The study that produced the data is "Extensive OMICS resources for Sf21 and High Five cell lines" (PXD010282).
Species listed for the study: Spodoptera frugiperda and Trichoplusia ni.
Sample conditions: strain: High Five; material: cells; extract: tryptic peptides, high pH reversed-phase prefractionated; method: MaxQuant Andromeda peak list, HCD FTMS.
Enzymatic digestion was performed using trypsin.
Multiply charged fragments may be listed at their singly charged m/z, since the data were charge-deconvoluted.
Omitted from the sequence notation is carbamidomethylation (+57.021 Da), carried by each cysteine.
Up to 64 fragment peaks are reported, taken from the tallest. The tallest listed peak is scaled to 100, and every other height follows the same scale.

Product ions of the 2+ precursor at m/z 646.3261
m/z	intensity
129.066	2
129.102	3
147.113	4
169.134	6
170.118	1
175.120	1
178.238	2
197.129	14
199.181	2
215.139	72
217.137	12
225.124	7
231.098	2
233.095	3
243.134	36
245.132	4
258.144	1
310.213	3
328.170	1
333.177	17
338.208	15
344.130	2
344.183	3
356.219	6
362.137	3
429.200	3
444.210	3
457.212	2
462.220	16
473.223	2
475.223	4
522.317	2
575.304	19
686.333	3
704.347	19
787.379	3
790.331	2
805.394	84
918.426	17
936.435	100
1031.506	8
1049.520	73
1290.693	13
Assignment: EIIMTELEGEK (high)
Molecular formula: C55H94N12O21S
Calculated mass: 1290.6377 Da
Bonds covered: 8 of 10
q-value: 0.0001
Source protein: Endoplasmic reticulum resident protein 44 isoform X2 (LOC113504396, A0A7E5WP10)
Location: 384-394
Taxon: Trichoplusia ni
Precursor neutral mass: 1290.638 Da
Order not shown by the fragments: E1-I2, G9-E10
Fragment matches:
129.102,y1-H2O
147.113,y1
215.139,a2
217.137,int. IM-CO
225.124,b2-H2O
231.098,int. TE
233.095,int. MT
243.134,b2
245.132,int. IM
258.144,y2-H2O
333.177,y3
338.208,b3-H2O
344.130,int. MTE-H2O
344.183,int. TEL
356.219,b3
362.137,int. MTE
429.200,int. ELEG
444.210,y4-H2O
462.220,y4
473.223,int. TELE
475.223,int. IMTE
575.304,y5
686.333,y6-H2O
704.347,y6
787.379,y7-H2O
805.394,y7
918.426,y8-H2O
936.435,y8
1031.506,y9-H2O
1049.520,y9